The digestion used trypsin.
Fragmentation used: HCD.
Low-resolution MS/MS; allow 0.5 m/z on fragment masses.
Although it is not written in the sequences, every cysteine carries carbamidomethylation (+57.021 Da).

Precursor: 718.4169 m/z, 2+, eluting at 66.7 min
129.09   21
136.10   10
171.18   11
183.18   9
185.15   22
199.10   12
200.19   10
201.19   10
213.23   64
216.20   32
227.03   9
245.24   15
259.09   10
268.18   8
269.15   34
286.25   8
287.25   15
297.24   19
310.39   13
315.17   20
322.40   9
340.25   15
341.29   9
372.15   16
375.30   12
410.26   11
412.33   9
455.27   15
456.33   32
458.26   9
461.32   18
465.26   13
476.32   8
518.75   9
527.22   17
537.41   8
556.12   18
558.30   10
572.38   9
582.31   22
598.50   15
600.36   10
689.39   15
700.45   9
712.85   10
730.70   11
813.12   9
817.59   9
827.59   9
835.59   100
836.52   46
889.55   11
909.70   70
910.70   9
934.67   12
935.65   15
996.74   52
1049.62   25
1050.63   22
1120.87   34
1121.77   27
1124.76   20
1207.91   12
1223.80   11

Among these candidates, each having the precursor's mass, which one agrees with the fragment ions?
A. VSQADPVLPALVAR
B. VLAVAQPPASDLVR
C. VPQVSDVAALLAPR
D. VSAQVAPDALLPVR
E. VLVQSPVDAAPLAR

Candidate E: VLVQSPVDAAPLAR.

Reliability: almost certain
Assignments: 185.15 -> a_2+; 213.23 -> b_2+; 412.33 -> a_4+; 456.33 -> y_4+; 527.22 -> b_5+ or y_5+; 598.50 -> y_6+; 909.70 -> y_9+; 910.70 -> y_9+ M+1; 996.74 -> y_10+; 1124.76 -> y_11+; 1223.80 -> y_12+